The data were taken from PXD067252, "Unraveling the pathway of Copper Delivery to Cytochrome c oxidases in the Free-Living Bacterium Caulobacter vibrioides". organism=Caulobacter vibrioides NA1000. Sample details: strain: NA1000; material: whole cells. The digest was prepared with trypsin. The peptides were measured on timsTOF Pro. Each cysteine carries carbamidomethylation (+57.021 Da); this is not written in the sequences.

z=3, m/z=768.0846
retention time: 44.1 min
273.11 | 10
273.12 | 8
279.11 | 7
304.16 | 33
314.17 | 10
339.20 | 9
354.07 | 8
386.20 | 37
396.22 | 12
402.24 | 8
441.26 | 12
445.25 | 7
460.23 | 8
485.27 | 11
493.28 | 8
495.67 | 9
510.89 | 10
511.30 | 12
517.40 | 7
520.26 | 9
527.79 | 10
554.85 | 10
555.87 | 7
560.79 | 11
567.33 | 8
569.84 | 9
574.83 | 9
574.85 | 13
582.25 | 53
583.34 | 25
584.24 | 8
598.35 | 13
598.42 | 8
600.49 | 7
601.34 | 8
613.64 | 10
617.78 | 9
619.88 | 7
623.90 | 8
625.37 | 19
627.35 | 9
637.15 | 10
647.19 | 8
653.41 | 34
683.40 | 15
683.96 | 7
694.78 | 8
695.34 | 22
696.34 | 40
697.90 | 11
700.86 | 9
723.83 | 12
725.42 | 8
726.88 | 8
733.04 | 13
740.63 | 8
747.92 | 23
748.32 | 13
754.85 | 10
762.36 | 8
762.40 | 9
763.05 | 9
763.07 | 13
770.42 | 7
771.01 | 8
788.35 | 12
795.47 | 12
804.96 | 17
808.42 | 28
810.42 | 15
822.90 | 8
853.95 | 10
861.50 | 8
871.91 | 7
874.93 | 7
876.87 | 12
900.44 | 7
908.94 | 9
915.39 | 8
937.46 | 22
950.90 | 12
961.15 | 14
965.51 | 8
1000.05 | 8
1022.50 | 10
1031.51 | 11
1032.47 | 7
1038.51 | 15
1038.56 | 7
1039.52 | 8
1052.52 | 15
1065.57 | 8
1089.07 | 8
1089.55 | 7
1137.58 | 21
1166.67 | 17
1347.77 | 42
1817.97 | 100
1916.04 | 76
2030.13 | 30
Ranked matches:
1. TGNLVIRPNSIVTELIYDER [99%]
Calculated mass: 2301.2329 Da
Precursor error: -0.4 ppm
Share of listed intensity explained: 38%
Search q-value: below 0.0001
Organism: Caulobacter vibrioides
Order not fixed by the main ion series: T1-N3, R7-I11, Y17-D18, E19-R20
Ions assigned: b3 273.12 | y2 304.16 | b4 386.20 | y7-H2O++ 460.23 | b5 485.27 | b11-NH3++ 574.83 | y4 582.25 | b11++ 583.34 | b6 598.35 | b13++ 683.40 | y5 695.34 | b14++ 747.92 | p-NH3+++ 762.40 | y6 808.42 | y7 937.46 | b18++ 1000.05 | y8 1038.51 | y9 1137.58 | b13-H2O 1347.77 | y15 1817.97 | y17 2030.13